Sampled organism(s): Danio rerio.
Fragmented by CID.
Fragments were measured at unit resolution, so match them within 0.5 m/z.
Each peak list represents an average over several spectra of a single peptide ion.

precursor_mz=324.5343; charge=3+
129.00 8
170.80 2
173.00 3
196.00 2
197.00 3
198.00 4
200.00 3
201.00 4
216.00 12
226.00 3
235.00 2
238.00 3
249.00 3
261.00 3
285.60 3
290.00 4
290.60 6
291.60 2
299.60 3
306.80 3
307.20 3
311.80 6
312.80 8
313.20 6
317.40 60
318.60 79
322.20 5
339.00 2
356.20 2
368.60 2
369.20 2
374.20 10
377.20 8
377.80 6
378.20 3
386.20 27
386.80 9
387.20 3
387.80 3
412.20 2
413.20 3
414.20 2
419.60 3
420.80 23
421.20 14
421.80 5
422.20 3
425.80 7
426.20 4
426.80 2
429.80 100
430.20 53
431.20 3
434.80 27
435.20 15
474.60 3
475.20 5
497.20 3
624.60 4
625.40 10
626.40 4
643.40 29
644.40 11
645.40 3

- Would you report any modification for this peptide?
  No.

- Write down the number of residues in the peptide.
  The peptide has 9 residues.

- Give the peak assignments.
  * 374.20 = y(3)
* 475.20 = y(4)
* 643.40 = y(6)
* 386.20 = y(7)(2+)
* 429.80 = y(8)(2+)
* 201.00 = b(2)
* 426.20 = b(4)
* 497.20 = b(5)
* 129.00 = y(1)-18
* 420.80 = y(8)-18(2+)
* 318.60 = p-18(3+)
* 644.40 = y(6) 13C

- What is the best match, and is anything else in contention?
  LSKPATLNK, probability 0.99